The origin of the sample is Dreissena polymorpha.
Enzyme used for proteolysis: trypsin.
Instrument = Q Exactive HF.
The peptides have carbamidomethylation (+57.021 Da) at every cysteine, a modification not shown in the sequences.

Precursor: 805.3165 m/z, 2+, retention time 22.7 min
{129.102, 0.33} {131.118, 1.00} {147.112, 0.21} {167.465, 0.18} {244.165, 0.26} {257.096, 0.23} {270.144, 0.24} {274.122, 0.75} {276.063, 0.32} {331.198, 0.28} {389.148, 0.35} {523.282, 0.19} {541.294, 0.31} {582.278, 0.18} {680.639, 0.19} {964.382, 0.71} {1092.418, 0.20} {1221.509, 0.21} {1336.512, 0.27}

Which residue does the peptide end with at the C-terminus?
Lysine [K].

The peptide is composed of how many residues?
Residues: 13.

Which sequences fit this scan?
{"LCDEQCPCESSPK": "99%"}

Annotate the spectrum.
147.11 y1; 244.17 y2; 331.20 y3; 964.38 y8; 1336.51 y11; 274.12 b2; 389.15 b3; 129.10 y1-H2O; 276.06 int. CD